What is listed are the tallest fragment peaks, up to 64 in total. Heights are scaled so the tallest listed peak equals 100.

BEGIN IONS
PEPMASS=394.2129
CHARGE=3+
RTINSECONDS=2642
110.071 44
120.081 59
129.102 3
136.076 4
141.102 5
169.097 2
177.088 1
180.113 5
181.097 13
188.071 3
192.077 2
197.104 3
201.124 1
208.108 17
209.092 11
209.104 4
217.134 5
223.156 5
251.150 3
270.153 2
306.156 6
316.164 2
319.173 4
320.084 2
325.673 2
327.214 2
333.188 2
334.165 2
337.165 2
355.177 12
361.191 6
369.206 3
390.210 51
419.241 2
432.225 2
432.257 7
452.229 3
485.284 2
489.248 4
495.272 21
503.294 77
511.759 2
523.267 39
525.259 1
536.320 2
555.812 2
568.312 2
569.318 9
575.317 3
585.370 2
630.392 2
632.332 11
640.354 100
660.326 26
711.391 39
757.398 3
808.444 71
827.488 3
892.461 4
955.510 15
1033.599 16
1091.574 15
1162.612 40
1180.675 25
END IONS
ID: QPFPAHIGRSA
Chance of being right: 0.99
Modifications: none
Formula: C53H81N17O14
Calculated mass: 1179.6149 Da
Error: +1.7 ppm
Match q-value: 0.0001
Protein: ARF GTPase-activating protein GIT2 (GIT2, Q14161)
Residues: 542-552
Neutral mass: 1179.617 Da
Stretches of unproven order: Q1-P2
Marked peaks:
- 177.088: y2 +SA
- 333.188: y3 +R
- 390.210: y4 +G
- 503.294: y5 +I
- 640.354: y6 +H
- 711.391: y7 +A
- 808.444: y8 +P
- 270.153: y8+++
- 955.510: y9 +F
- 319.173: y9+++
- 1091.574: b10
- 316.164: y3-NH3
- 485.284: y5-H2O
- 208.108: b2-H2O
- 209.092: b2-NH3
- 355.177: b3-H2O
- 452.229: b4-H2O
- 523.267: b5-H2O
- 660.326: b6-H2O
- 141.102: internal PA-CO
- 169.097: internal PA
- 209.104: internal AH
- 223.156: internal HI-CO
- 251.150: internal HI
- 306.156: internal PAH
- 327.214: internal IGR
- 419.241: internal PAHI
- 110.071: immonium H
- 120.081: immonium F

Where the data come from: The specimen is from Homo sapiens. Experimental condition: material: primary tumor tissue (colon); clinical group: colorectal adenocarcinoma; extract: HLA class I peptides (W6/32 immunoprecipitation). A protease was not used on the sample before the peptides were measured. Data acquired on Orbitrap Ascend.